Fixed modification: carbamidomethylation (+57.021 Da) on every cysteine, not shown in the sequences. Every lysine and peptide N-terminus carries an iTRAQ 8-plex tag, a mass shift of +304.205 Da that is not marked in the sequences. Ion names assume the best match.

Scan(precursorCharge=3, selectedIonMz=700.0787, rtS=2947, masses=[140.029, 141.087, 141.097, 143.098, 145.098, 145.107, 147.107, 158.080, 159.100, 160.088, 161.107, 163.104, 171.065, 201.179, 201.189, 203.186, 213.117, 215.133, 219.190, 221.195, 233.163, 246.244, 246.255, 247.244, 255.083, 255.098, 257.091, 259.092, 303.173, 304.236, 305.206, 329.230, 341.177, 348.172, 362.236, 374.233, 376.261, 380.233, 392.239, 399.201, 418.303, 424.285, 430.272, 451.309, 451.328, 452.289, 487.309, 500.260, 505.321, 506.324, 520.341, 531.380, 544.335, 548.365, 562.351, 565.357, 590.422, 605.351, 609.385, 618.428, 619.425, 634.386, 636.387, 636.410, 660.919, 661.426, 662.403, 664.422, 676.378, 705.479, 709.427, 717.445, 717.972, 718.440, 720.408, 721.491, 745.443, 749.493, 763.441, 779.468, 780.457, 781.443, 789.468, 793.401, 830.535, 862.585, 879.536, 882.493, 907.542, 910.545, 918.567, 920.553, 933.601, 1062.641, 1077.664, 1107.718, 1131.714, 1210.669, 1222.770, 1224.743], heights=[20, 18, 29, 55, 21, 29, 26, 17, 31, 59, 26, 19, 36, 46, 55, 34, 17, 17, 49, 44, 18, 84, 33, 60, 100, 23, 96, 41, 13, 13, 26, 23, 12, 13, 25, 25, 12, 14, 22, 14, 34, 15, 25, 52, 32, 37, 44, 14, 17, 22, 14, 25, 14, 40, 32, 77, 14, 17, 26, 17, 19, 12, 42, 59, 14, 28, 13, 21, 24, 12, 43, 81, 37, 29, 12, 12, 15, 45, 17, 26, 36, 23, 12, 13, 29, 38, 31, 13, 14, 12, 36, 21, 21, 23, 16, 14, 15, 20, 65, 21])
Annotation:
565.357 b2
636.410 b3
749.493 b4
862.585 b5
452.289 b1
451.328 y1
779.468 y4
1062.641 b7
664.422 y3
933.601 b6
424.285 a1
First choice: FLALLAEEQDVNK - 0.90
PTMs: only the fixed ones
Theoretical neutral mass: 2097.1931 Da
Precursor error: +10.1 ppm
Backbone bonds with an ion: 10 of 12
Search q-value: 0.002
Order not fixed by the main ion series: E8-Q9, V11-N12

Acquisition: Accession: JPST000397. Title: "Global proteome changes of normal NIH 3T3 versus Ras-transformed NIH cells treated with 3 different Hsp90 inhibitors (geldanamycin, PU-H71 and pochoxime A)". Material from Mus musculus was analysed. enzyme=trypsin. Mass spectrometer used: TripleTOF 5600.